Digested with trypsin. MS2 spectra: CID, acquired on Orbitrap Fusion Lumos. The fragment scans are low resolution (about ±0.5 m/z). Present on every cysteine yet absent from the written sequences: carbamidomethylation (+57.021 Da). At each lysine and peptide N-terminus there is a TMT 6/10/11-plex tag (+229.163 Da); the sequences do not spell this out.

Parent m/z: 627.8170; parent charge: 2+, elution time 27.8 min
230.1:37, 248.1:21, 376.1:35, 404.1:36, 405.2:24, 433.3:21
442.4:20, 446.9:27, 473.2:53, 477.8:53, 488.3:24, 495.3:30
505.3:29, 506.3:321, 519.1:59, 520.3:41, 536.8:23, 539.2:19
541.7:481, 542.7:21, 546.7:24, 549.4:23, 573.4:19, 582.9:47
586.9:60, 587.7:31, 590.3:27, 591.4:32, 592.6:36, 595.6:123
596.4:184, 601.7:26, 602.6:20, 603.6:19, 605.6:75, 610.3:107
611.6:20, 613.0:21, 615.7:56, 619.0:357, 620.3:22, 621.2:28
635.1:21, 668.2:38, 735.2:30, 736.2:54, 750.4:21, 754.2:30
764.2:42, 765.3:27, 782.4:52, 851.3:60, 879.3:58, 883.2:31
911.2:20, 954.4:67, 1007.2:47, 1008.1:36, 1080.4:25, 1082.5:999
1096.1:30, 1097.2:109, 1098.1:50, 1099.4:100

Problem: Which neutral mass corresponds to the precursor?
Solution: First m/z − 1.00728, then × 2: 1253.619 Da.

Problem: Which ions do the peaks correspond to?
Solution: 782.4 y9+, 473.2 b2+ +NE, 954.4 b7+, 1082.5 b9+ +GA, 539.2 y7-H2O+, 619.0 precursor-H2O++

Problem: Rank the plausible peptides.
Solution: NEPQNAAGAPG, probability 0.99

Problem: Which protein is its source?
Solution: Ras-related protein Rab-5C (Rab5c, P35278), residues 185 to 195.

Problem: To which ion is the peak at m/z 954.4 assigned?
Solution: The peak at m/z 954.4 is assigned to b7+, which represents the first 7 residues (NEPQNAA), charge 1+.

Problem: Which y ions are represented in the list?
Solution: y9.